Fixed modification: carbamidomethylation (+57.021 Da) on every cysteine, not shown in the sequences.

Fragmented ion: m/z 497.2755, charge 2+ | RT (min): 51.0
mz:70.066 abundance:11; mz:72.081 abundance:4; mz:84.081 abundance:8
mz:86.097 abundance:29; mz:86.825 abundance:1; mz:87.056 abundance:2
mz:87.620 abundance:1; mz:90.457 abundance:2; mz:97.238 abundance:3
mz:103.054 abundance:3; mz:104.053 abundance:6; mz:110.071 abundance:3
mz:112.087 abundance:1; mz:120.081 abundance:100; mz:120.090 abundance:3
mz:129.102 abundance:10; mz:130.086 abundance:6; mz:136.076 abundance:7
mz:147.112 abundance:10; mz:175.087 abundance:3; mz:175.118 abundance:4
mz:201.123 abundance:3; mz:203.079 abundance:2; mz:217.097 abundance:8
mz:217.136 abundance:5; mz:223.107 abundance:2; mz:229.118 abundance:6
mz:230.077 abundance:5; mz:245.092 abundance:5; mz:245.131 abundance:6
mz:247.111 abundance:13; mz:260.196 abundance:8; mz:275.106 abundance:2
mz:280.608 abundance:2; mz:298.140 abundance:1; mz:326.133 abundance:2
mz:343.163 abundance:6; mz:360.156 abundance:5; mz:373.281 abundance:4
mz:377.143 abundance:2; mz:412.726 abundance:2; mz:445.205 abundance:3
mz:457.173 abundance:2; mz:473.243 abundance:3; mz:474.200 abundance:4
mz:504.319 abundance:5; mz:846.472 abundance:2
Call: FNDIMLLK
Certainty: 0.99
Next best: none
Modified residues: none | Calculated mass: 992.5365 Da | Matched intensity: 72% | Bonds covered: 6 of 7 | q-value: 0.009 | Measured neutral mass: 992.536 Da
Interpreted peaks:
mz:70.066 abundance:11 label:n/a; mz:72.081 abundance:4 label:n/a; mz:84.081 abundance:8 label:K-NH3 immonium
mz:86.097 abundance:29 label:L/I immonium; mz:86.825 abundance:1 label:n/a; mz:87.056 abundance:2 label:N immonium
mz:87.620 abundance:1 label:n/a; mz:90.457 abundance:2 label:n/a; mz:97.238 abundance:3 label:n/a
mz:103.054 abundance:3 label:n/a; mz:104.053 abundance:6 label:M immonium; mz:110.071 abundance:3 label:n/a
mz:112.087 abundance:1 label:n/a; mz:120.081 abundance:100 label:F immonium; mz:120.090 abundance:3 label:n/a
mz:129.102 abundance:10 label:y1-H2O; mz:130.086 abundance:6 label:y1-NH3; mz:136.076 abundance:7 label:n/a
mz:147.112 abundance:10 label:y1; mz:175.087 abundance:3 label:n/a; mz:175.118 abundance:4 label:n/a
mz:201.123 abundance:3 label:int. DI-CO; mz:203.079 abundance:2 label:n/a; mz:217.097 abundance:8 label:n/a
mz:217.136 abundance:5 label:int. IM-CO; mz:223.107 abundance:2 label:n/a; mz:229.118 abundance:6 label:int. DI
mz:230.077 abundance:5 label:int. ND; mz:245.092 abundance:5 label:b2-NH3; mz:245.131 abundance:6 label:int. IM
mz:247.111 abundance:13 label:n/a; mz:260.196 abundance:8 label:y2; mz:275.106 abundance:2 label:n/a
mz:280.608 abundance:2 label:n/a; mz:298.140 abundance:1 label:n/a; mz:326.133 abundance:2 label:n/a
mz:343.163 abundance:6 label:n/a; mz:360.156 abundance:5 label:int. DIM; mz:373.281 abundance:4 label:y3
mz:377.143 abundance:2 label:b3; mz:412.726 abundance:2 label:n/a; mz:445.205 abundance:3 label:n/a
mz:457.173 abundance:2 label:n/a; mz:473.243 abundance:3 label:int. DIML; mz:474.200 abundance:4 label:int. NDIM
mz:504.319 abundance:5 label:y4; mz:846.472 abundance:2 label:y7

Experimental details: The sample comes from Rattus rattus. Sample details: material: limb bone; extract: acid-insoluble guanidine hydrochloride extract. The peptides come from proteins digested with trypsin. Recorded on Q Exactive HF.